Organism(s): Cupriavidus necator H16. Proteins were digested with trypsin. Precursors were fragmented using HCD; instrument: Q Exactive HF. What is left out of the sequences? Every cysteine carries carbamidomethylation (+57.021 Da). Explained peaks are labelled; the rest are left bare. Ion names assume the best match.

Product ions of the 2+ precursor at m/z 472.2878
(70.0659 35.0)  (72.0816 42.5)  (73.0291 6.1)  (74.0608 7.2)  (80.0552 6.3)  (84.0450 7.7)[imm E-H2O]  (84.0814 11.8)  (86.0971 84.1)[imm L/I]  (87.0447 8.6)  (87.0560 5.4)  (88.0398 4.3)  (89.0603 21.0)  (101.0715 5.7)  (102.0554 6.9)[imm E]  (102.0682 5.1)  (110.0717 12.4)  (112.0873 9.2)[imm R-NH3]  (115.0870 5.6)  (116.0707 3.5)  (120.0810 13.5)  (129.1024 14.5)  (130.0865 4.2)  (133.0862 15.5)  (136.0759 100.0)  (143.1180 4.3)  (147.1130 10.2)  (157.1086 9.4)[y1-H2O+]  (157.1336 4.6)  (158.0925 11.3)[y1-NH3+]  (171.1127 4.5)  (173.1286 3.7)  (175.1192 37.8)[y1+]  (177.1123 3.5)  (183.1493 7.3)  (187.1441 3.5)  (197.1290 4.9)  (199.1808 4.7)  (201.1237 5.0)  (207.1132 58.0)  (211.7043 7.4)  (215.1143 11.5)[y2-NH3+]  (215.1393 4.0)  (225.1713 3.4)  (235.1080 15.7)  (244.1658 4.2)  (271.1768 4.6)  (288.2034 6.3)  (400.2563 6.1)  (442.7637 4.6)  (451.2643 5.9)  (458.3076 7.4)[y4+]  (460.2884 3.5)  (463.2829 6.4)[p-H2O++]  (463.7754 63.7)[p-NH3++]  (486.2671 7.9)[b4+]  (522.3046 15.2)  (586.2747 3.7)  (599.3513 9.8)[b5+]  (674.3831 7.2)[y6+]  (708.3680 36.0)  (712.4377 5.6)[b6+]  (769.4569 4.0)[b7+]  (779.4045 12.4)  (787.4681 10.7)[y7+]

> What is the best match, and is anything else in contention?
RLSELLGR
Probability: 0.99
Alternative assignments: n/a
Another precursor seems to contribute: YAGEAYLR/2 at m/z 471.74, with b2+ 235.1080, y2+ 288.2034, y3+ 451.2643, y4+ 522.3046, y6+ 708.3680, y7+ 779.4045